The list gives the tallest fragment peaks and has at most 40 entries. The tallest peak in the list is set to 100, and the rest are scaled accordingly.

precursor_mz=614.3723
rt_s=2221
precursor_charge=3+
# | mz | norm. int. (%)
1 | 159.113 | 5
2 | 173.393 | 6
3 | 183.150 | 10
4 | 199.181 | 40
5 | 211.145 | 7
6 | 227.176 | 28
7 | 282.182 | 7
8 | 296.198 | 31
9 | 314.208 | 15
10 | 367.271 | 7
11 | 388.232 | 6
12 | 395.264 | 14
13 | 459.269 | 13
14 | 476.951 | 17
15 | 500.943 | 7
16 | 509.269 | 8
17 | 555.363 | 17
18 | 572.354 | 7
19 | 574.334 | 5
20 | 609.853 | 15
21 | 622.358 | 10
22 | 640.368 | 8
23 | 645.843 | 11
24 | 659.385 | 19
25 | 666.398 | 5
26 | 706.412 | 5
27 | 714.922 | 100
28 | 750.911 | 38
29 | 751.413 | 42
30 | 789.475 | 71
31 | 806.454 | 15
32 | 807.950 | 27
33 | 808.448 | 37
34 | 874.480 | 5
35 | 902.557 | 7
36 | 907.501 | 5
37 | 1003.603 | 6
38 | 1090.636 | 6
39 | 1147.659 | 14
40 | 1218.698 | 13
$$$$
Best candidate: LISVPLAGSTIPHPIIGR, high, 99%
Elemental formula: C85H145N23O22
Calculated mass: 1840.0935 Da
Bond coverage: 11 of 17
Protein: Small ribosomal subunit protein uS5 (rpsE, A0A0D8FXP4)
Residues: 66-83
Measured neutral mass: 1840.095 Da
Order not shown by the fragments: P12-H13, P14-R18
Peak identities:
y5	555.363
y7	789.475
y8	902.557
y9	1003.603
y10	1090.636
y11	1147.659
y11++	574.334
y12	1218.698
y12++	609.853
y13++	666.398
y14++	714.922
b2	227.176
b3	314.208
y14-NH3++	706.412
b3-H2O	296.198
b4-H2O	395.264
a2	199.181
internal PL-CO	183.150
internal PL	211.145
internal PLA	282.182
Likely interfering peptide: FTSQGLAQTTFSIAVNR (3+), giving y3 388.232, y4 459.269, y5 572.354, y6 659.385, y7 806.454, y8 907.501

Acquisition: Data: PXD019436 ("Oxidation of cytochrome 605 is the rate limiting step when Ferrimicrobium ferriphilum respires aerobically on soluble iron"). In terms of species, the sample is from Ferrimicrobium acidiphilum DSM 19497. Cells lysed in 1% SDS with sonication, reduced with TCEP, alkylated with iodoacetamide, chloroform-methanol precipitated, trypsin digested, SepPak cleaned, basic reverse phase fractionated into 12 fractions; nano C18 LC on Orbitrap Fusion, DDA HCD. The sample: run type: fraction series; strain: DSM 19497; material: cells; fraction: basic reverse phase fraction 05. The digest was prepared with trypsin. Fragment spectra were generated by HCD and measured on Orbitrap Fusion.